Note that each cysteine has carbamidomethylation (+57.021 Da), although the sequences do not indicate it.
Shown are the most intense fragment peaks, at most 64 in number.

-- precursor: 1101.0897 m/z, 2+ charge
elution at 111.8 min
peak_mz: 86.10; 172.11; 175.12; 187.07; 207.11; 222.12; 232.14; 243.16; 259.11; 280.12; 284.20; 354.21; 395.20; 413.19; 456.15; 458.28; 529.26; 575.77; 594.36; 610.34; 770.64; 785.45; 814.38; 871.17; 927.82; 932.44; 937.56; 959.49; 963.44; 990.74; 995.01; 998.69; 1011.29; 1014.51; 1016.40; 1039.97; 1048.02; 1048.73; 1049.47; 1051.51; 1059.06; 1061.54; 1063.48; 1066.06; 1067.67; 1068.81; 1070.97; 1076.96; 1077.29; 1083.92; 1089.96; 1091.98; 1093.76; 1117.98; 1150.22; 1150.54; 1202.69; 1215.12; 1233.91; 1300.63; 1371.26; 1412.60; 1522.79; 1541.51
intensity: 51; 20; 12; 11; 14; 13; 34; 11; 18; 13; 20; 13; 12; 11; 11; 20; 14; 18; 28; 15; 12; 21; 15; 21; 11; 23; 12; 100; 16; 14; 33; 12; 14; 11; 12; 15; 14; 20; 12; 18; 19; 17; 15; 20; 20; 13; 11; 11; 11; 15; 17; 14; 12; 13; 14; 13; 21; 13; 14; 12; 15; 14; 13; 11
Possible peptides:
#1 VLAPGGVFAVNEFDPETLLGR, 0.90
Mods: none
Elemental formula: C101H157N25O30
Matched intensity: 27%
Cleavages seen: 6 of 20
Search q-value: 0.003
Protein: Menaquinone biosynthesis methyltransferase UbiE (ubiE, I3R8H9)
Location: 122-142
Ions assigned: 86.10 is immonium L/I | 175.12 is y1 | 232.14 is y2 | 284.20 is b3 | 594.36 is b7 | 785.45 is y7 | 959.49 is y18 2+ | 995.01 is y19 2+

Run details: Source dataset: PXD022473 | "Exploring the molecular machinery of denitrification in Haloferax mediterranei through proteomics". The sample was prepared from Haloferax mediterranei ATCC 33500. Sample conditions: strain: R-4 (ATCC 33500); material: membrane fraction (detergent micelles); genotype: wild type; treatment: anaerobic with 50 mM nitrate (denitrifying); time: 6 days anaerobic incubation; medium: 20% salt water with 0.5% yeast extract; extract: Triton X-100 solubilised membrane proteins; method: reversed-phase peptide LC, positive ESI QTOF, Auto MS/MS. Enzyme: trypsin. Fragmentation method: CID.